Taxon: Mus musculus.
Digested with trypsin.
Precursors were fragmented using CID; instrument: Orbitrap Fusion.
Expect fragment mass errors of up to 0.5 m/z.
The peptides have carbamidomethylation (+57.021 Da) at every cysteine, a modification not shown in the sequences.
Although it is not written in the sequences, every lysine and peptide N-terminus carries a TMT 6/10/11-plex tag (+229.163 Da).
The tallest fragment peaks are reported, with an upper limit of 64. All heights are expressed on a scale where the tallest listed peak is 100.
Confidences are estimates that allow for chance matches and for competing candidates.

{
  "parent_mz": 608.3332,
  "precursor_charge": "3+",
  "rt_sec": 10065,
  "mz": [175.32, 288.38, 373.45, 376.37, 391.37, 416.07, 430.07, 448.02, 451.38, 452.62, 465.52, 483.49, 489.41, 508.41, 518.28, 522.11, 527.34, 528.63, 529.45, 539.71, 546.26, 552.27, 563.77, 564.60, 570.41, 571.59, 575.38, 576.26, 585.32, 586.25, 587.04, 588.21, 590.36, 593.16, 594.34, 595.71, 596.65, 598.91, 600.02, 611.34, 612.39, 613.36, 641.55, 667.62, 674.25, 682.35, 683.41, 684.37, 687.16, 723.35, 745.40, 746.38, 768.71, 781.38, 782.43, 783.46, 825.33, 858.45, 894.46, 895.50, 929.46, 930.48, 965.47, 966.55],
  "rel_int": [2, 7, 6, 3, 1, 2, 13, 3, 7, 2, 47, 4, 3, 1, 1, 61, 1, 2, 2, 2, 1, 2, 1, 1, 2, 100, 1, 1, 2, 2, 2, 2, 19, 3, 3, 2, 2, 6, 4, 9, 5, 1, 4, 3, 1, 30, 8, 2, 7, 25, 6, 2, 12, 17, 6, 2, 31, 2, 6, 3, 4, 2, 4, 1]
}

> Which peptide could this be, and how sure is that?
MNAQAIALVACYLR (0.99)

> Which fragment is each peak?
- 451.38: y3+
- 611.34: y4+
- 682.35: y5+
- 781.38: y6+
- 894.46: y7+
- 448.02: y7++
- 965.47: y8+
- 483.49: y8++
- 745.40: b5+
- 858.45: b6+
- 430.07: b6++
- 929.46: b7+
- 465.52: b7++
- 522.11: b8++
- 571.59: b9++
- 768.71: b12++
- 825.33: b13++
- 594.34: y4-NH3+
- 723.35: y13-NH3++
- 683.41: y5+ isotope
- 746.38: b5+ isotope
- 782.43: y6+ isotope
- 895.50: y7+ isotope
- 930.48: b7+ isotope
- 966.55: y8+ isotope

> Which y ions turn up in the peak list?
y3, y4, y5, y6, y7 and y8.

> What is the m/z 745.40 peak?
m/z 745.40 is b5+: the first 5 residues (MNAQA), charge 1+.

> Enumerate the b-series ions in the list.
b5, b6, b7, b8, b9, b12 and b13.

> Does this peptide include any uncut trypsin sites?
Missed sites: 0.